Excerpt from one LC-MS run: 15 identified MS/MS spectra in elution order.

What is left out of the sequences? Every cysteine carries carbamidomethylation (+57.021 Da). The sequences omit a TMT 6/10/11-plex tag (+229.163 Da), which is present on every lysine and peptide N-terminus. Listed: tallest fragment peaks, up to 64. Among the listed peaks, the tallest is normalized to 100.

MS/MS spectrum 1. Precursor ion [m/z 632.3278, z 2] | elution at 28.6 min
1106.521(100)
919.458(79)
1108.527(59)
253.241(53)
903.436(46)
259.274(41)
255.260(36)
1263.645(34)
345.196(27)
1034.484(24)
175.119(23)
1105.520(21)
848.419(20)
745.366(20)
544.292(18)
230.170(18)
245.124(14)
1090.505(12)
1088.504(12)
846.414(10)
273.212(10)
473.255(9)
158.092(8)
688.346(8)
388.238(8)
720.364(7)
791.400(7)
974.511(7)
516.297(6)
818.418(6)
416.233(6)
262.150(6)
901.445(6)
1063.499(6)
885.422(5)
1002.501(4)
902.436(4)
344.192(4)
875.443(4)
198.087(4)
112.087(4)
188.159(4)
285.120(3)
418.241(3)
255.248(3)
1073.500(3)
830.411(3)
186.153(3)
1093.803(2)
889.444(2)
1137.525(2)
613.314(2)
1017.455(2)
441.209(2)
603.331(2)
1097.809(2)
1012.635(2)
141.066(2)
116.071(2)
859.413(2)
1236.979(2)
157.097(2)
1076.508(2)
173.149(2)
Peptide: DAGASGGTGVSR
How sure: firm, 99%
Fragment assignments: 919.458: y11, 903.436: b9, 1263.645: precursor, 345.196: b1, 175.119: y1, 848.419: y10, 745.366: b7, 544.292: b4, 230.170: intact tag, 245.124: y2-NH3, 846.414: b8, 473.255: b3, 158.092: y1-NH3, 688.346: b6, 388.238: a2, 720.364: y8, 791.400: y9, 974.511: a10, 516.297: a4, 818.418: a8, 416.233: b2, 262.150: y2, 901.445: y11-H2O, 885.422: b9-H2O, 1002.501: b10, 902.436: y11-NH3, 344.192: y3-NH3, 875.443: a9, 112.087: Imm-R-NH3, 418.241: y4, 830.411: y10-H2O, 613.314: b5-H2O, 157.097: int. GV

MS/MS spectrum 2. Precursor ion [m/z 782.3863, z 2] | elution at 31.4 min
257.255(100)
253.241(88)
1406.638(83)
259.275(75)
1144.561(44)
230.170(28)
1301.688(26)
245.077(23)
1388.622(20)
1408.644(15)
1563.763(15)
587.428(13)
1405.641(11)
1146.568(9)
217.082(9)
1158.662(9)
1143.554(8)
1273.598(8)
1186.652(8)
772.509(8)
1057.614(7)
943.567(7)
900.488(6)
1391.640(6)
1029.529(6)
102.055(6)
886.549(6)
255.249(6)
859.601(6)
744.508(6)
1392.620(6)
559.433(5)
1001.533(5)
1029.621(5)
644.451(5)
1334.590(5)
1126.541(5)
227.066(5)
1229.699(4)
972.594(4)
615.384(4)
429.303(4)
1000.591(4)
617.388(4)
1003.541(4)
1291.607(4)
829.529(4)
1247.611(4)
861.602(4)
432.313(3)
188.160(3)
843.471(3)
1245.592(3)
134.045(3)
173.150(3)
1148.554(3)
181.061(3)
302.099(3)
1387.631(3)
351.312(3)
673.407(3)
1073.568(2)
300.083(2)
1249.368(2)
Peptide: KGQGGGGGEDED
How sure: firm, 99%
Fragment assignments: 230.170: intact tag, 1301.688: b10, 245.077: y2-H2O, 1563.763: precursor, 587.428: b1, 1158.662: a9, 1186.652: b9, 772.509: b3, 1057.614: b8, 943.567: b6, 102.055: Imm-E, 886.549: b5, 744.508: a3, 559.433: a1, 1029.621: a8, 644.451: b2, 972.594: a7, 1000.591: b7, 829.529: b4, 134.045: y1

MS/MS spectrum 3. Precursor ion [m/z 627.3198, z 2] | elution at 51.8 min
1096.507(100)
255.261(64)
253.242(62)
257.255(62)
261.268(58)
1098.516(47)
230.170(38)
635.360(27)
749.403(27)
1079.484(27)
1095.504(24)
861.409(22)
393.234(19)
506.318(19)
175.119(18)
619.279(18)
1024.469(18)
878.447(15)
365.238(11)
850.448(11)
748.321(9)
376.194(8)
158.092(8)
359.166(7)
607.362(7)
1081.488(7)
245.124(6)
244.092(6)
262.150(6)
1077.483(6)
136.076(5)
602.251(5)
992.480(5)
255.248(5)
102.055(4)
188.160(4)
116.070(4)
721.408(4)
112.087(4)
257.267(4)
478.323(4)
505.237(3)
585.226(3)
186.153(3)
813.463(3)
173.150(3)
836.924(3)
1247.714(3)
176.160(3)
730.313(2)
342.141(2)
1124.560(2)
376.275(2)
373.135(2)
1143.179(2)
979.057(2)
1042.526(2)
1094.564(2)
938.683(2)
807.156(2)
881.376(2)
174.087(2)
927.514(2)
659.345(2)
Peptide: YLENENSR
How sure: firm, 99%
Fragment assignments: 230.170: intact tag, 635.360: b3, 749.403: b4, 861.409: y7, 393.234: b1, 506.318: b2, 175.119: y1, 619.279: y5, 878.447: b5, 365.238: a1, 850.448: a5, 748.321: y6, 376.194: y3, 158.092: y1-NH3, 359.166: y3-NH3, 607.362: a3, 245.124: y2-NH3, 262.150: y2, 136.076: Imm-Y, 602.251: y5-NH3, 992.480: b6, 102.055: Imm-E, 721.408: a4, 112.087: Imm-R-NH3, 478.323: a2, 505.237: y4, 730.313: y6-H2O, 373.135: int. ENE

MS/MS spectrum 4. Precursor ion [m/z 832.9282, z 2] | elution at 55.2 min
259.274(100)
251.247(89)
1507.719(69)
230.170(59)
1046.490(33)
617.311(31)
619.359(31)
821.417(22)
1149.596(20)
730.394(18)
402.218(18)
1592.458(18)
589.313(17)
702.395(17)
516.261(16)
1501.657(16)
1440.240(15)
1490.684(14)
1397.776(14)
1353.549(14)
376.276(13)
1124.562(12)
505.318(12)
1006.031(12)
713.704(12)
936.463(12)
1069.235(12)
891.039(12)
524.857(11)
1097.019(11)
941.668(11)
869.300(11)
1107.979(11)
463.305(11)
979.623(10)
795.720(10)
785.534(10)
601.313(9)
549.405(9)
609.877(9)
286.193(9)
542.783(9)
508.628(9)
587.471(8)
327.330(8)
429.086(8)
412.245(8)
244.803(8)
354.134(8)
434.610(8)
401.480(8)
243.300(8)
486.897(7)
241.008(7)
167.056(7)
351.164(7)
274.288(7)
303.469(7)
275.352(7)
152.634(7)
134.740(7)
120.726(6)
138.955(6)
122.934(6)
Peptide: GDNTINSDNEK
How sure: firm, 99%
Fragment assignments: 230.170: intact tag, 1046.490: b8, 617.311: b4, 619.359: y3, 821.417: y5, 1149.596: y8, 730.394: b5, 402.218: b2, 589.313: a4, 702.395: a5, 516.261: b3, 376.276: y1, 505.318: y2

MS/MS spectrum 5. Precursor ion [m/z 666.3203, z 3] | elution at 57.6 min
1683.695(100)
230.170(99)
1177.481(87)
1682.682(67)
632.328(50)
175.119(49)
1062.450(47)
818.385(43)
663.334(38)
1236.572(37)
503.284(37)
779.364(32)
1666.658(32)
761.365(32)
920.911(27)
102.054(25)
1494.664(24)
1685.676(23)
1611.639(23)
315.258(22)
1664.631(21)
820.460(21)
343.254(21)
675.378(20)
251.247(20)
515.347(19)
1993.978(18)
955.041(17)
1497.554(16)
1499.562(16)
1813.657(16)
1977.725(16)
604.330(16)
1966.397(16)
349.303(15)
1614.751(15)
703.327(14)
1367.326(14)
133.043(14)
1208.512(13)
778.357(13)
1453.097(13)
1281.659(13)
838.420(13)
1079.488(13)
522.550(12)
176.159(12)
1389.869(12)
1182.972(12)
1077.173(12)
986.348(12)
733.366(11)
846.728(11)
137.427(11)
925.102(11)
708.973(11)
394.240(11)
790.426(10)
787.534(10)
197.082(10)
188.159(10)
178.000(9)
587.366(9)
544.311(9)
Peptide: LCEEGEDDQCKR
How sure: firm, 99%
Fragment assignments: 230.170: intact tag, 1177.481: b8, 632.328: b3, 175.119: y1, 1062.450: b7, 818.385: b5, 1236.572: y8, 503.284: b2, 761.365: b4, 102.054: Imm-E, 1494.664: y10, 315.258: a1, 820.460: y4, 343.254: b1, 675.378: y3-NH3, 515.347: y2-NH3, 604.330: a3, 133.043: Imm-C(cam), 733.366: a4

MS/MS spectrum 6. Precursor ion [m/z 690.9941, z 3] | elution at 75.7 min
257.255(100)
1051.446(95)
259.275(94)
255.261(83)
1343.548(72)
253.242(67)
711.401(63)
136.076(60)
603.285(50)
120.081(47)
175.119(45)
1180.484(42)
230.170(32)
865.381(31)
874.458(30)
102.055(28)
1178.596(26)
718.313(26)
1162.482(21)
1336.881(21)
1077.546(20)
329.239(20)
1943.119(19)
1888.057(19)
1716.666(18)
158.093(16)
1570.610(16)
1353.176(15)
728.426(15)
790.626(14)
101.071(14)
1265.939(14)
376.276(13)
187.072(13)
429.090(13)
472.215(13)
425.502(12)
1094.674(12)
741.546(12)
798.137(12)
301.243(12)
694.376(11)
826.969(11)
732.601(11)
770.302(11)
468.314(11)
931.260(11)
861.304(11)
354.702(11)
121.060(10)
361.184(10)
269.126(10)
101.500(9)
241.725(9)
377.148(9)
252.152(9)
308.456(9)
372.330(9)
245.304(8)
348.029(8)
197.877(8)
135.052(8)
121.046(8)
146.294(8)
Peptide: VRQDYEGEFDNQGER
How sure: firm, 99%
Fragment assignments: 1051.446: y9, 1343.548: y11, 711.401: b4-NH3, 136.076: Imm-Y, 603.285: y5, 120.081: Imm-F, 175.119: y1, 1180.484: y10, 230.170: intact tag, 865.381: y7, 874.458: b5-NH3, 102.055: Imm-E, 718.313: y6, 1162.482: y10-H2O, 1077.546: b7, 329.239: b1, 158.093: y1-NH3, 728.426: b4, 101.071: Imm-Q, 187.072: int. EG, 472.215: y4-NH3, 301.243: a1, 468.314: b2-NH3, 361.184: y3, 377.148: int. FDN

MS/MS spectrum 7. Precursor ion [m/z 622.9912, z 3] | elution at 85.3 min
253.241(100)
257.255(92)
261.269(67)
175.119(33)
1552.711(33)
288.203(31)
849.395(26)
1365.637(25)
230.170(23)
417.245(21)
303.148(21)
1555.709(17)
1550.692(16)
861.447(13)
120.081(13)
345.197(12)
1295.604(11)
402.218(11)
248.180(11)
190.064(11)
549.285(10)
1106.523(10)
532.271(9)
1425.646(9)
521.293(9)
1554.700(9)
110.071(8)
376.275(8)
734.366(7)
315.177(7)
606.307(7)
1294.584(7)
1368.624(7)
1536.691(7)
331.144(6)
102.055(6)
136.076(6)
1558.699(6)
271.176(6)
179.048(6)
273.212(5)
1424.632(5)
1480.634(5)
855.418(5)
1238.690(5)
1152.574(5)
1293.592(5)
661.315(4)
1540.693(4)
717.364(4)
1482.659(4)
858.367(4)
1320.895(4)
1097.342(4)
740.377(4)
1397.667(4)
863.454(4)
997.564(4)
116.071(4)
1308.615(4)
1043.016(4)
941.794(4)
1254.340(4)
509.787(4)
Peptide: DGFGQDKEDEIR
How sure: firm, 99%
Fragment assignments: 175.119: y1, 288.203: y2, 849.395: b6, 230.170: intact tag, 417.245: y3, 120.081: Imm-F, 345.197: b1, 402.218: b2, 549.285: b3, 532.271: y4, 521.293: a3, 734.366: b5, 606.307: b4, 102.055: Imm-E, 271.176: y2-NH3, 661.315: y5, 717.364: int. DKED, 509.787: y6^2+

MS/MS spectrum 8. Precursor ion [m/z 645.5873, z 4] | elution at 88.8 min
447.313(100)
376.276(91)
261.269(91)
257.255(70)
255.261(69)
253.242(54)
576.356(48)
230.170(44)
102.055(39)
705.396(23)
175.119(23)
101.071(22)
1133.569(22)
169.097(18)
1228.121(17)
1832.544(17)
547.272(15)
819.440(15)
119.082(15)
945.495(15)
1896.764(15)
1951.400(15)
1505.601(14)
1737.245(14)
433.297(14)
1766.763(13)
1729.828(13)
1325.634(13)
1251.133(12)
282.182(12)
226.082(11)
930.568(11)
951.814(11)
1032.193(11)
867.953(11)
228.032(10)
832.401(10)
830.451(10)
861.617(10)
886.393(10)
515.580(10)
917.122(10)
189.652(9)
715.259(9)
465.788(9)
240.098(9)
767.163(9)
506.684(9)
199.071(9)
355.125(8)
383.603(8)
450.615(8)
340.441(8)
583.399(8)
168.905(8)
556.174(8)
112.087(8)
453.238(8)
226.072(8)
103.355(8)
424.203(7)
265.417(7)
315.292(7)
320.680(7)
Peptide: KIDDVEESEQENEEAK
How sure: good, 90%
Fragment assignments: 447.313: y2, 376.276: y1, 576.356: y3, 230.170: intact tag, 102.055: Imm-E, 705.396: y4, 101.071: Imm-Q, 819.440: y5, 930.568: b4, 465.788: b4^2+

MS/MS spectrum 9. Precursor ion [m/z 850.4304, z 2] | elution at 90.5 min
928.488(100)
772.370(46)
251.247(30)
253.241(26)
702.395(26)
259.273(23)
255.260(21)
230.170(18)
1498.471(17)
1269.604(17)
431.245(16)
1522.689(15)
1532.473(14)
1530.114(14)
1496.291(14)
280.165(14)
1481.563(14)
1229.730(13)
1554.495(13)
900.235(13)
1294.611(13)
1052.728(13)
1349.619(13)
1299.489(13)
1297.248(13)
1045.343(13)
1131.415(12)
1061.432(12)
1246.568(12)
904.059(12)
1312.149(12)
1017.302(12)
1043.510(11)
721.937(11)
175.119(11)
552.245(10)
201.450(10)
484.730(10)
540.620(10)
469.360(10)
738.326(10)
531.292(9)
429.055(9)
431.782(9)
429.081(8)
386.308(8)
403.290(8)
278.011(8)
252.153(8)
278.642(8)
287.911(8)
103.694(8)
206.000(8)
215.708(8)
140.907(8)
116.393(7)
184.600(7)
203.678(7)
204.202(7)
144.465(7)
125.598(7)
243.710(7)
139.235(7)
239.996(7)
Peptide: SNPEDPEPTVVMR
How sure: good, 90%
Fragment assignments: 928.488: y8, 772.370: b5, 702.395: y6, 230.170: intact tag, 1269.604: y11, 431.245: b2, 1043.510: y9, 175.119: y1

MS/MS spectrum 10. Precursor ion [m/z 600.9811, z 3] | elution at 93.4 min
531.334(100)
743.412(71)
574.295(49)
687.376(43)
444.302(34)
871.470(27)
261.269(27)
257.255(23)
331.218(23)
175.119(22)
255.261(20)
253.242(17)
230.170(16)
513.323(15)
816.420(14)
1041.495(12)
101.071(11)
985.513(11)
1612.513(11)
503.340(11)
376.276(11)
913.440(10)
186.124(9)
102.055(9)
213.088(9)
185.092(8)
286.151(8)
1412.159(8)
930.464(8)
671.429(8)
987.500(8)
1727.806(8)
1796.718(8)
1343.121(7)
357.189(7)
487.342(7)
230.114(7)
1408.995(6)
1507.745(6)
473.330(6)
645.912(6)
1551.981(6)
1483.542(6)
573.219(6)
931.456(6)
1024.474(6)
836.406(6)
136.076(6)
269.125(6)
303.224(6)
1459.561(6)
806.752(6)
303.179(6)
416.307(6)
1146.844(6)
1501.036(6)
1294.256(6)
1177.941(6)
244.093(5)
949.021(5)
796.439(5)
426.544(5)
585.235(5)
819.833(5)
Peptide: TISPDQNELEAAQR
How sure: firm, 99%
Fragment assignments: 531.334: b3, 743.412: b5, 574.295: y5, 687.376: y6, 444.302: b2, 871.470: b6, 331.218: b1, 175.119: y1, 230.170: intact tag, 513.323: b3-H2O, 816.420: y7, 1041.495: y9-NH3, 101.071: Imm-Q, 985.513: b7, 503.340: a3, 913.440: y8-NH3, 102.055: Imm-E, 213.088: int. PD, 185.092: int. SP, 286.151: y2-NH3, 930.464: y8, 357.189: y3-NH3, 303.224: a1, 303.179: y2, 416.307: a2, 244.093: int. DQ

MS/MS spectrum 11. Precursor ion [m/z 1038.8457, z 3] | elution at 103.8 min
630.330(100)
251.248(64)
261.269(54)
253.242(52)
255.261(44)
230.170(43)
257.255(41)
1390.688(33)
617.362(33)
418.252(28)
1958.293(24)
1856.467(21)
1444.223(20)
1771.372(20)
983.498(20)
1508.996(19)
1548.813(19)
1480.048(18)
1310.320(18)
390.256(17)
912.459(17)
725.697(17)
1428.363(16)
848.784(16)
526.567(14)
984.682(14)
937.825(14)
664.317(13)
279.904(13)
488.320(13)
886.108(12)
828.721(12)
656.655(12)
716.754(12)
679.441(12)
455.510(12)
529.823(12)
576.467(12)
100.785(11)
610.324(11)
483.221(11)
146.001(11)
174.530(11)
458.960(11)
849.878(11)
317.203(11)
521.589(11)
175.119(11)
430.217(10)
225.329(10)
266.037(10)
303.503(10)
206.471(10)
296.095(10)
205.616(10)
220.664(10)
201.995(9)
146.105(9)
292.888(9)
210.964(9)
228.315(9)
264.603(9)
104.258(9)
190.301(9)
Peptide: STPDPGGAAEGGPEDGGNTKEDESLLR
How sure: good, 90%
Fragment assignments: 630.330: b4, 230.170: intact tag, 617.362: y5, 418.252: b2, 983.498: b9, 390.256: a2, 912.459: b8, 488.320: y4, 483.221: int. PGGAAE, 317.203: b1, 175.119: y1

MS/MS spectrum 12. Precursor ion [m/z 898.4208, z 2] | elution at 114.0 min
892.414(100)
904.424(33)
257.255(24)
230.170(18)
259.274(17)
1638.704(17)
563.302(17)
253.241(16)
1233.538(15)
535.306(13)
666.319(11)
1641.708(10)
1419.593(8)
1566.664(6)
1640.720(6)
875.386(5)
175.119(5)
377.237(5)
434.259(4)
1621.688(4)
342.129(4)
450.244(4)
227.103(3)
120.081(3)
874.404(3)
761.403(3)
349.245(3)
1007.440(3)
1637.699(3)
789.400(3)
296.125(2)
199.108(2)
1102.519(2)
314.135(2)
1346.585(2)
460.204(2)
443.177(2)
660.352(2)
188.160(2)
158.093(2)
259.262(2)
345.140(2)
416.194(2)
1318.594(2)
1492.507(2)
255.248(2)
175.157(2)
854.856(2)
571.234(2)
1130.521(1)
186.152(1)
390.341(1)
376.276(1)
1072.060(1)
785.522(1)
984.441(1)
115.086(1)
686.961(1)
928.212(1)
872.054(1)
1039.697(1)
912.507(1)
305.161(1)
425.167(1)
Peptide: FGEPEDPESEQFR
How sure: firm, 99%
Fragment assignments: 892.414: y7, 904.424: b6, 230.170: intact tag, 563.302: b3, 1233.538: y10, 535.306: a3, 666.319: y5, 1419.593: y12, 875.386: y7-NH3, 175.119: y1, 377.237: b1, 434.259: b2, 342.129: int. PED, 450.244: y3, 227.103: int. EP, 120.081: Imm-F, 874.404: y7-H2O, 761.403: a5, 349.245: a1, 1007.440: y8, 789.400: b5, 296.125: int. PES-H2O, 199.108: int. EP-CO, 1102.519: a8, 314.135: int. PES, 1346.585: b10, 443.177: int. PESE, 660.352: b4, 158.093: y1-NH3, 345.140: int. SEQ, 1318.594: a10, 571.234: int. PESEQ, 1130.521: b8, 305.161: y2-NH3

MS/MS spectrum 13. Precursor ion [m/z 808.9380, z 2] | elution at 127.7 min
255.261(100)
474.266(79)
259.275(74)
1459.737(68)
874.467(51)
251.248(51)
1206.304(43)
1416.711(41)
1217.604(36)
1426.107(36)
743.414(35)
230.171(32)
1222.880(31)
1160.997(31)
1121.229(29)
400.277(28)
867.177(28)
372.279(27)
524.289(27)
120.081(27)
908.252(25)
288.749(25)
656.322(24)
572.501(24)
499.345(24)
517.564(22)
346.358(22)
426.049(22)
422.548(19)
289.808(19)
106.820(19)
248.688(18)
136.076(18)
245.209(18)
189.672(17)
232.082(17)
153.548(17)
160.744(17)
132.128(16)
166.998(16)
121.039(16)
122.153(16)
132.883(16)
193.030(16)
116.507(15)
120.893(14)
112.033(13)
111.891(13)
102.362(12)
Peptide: GLVEDTAIDGIER
How sure: good, 90%
Fragment assignments: 474.266: y4, 874.467: y8, 1217.604: y11, 743.414: b5, 230.171: intact tag, 400.277: b2, 372.279: a2, 499.345: b3

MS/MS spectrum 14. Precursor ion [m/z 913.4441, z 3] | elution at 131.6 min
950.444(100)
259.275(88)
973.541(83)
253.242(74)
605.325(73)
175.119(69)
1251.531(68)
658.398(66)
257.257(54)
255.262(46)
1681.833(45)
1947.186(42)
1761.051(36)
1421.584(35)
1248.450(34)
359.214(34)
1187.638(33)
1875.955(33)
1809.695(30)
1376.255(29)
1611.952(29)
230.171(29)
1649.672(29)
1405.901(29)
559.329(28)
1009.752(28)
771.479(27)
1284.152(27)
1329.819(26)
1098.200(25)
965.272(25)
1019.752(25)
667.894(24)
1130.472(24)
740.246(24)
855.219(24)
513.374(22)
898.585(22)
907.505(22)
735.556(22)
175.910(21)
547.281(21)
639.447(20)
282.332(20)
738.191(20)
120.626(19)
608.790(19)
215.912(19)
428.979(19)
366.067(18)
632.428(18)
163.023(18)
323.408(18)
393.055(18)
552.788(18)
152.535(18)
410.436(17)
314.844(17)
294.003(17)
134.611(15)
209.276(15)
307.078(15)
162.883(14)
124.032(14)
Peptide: ELSVLSDVDSGRGEDTEDTLSER
How sure: good, 90%
Fragment assignments: 950.444: y8, 973.541: b7, 605.325: y5, 175.119: y1, 1251.531: y11, 658.398: b4, 359.214: b1, 1187.638: b9, 230.171: intact tag, 559.329: b3, 771.479: b5

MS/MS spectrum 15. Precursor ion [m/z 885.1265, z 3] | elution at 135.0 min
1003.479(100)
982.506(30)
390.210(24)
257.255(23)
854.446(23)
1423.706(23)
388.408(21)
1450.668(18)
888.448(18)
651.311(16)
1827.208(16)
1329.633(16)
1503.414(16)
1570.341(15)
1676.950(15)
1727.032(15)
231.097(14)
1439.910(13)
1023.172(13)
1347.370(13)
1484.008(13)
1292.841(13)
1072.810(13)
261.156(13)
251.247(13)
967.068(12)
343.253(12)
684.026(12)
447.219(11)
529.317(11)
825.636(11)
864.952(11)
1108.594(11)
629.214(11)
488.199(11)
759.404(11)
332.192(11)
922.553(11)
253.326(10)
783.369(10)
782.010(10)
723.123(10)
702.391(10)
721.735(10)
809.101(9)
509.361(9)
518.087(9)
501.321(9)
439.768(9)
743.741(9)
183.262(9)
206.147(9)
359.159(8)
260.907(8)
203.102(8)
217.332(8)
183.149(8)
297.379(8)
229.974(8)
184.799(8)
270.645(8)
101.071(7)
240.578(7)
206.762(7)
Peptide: LGETEEDPIDVVQGAPIRDQSR
How sure: good, 90%
Fragment assignments: 1003.479: b7, 982.506: y9-NH3, 390.210: y3, 854.446: y7-NH3, 1423.706: y13-NH3, 888.448: b6, 343.253: b1, 529.317: b3, 759.404: b5, 501.321: a3, 101.071: Imm-Q

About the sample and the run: The sample material stems from Mytilus galloprovincialis. Recorded for this sample: run type: fraction series; material: gills; mixed conditions: control, solvent control (acetone) and TDCPP 10 µg/L at 7 and 28 days; extract: high pH reversed-phase peptide fraction; fraction: fraction 1. Enzyme used for proteolysis: trypsin. Mass spectrometer: LTQ Orbitrap Elite.